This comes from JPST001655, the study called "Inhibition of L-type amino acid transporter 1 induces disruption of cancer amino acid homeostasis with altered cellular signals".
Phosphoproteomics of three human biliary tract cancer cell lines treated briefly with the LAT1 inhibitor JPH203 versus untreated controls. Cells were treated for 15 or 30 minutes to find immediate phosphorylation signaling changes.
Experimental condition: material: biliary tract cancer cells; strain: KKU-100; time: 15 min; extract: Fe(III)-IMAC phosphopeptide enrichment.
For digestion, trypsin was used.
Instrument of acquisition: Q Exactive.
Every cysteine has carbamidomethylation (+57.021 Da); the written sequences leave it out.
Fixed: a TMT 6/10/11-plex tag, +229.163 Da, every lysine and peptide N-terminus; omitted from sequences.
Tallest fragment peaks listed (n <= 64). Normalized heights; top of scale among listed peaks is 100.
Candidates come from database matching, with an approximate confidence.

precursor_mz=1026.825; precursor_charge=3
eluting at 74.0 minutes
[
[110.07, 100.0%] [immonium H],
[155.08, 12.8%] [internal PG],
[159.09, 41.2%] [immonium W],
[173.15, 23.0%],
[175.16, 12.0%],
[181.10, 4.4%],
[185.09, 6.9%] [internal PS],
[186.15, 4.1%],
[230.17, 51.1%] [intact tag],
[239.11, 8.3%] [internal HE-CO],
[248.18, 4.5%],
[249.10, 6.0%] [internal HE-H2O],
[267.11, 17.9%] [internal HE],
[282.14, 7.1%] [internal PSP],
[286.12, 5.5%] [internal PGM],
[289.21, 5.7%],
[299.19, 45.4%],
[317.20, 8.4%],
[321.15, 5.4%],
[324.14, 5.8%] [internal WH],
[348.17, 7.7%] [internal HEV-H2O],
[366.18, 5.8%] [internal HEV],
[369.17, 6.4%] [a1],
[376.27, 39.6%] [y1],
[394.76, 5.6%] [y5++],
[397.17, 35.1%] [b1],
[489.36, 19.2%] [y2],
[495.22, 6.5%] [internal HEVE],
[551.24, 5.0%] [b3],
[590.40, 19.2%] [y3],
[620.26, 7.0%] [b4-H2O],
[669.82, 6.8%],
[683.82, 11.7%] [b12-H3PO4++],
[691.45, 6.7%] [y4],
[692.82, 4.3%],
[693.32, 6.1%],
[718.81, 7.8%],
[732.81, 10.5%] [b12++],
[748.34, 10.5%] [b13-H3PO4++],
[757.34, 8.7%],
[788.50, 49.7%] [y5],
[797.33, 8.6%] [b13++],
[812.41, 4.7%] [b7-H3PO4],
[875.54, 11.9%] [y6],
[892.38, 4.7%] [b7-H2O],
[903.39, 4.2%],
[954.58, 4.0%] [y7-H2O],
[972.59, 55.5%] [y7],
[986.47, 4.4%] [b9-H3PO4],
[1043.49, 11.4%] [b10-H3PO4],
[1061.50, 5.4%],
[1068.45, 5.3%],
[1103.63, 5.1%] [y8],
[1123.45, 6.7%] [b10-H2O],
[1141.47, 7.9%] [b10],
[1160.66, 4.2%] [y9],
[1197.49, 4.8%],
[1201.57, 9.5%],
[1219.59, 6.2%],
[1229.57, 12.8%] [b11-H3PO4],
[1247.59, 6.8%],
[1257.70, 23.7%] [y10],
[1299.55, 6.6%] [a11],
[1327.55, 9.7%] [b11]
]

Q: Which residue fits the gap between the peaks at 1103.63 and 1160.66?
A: The residue mass of glycine (G) is 57.02, which matches the gap of 57.03.

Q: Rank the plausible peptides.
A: S(ph)PGSGSQSSGWHEVEPGMPSPTTLK
Probability correct: 0.99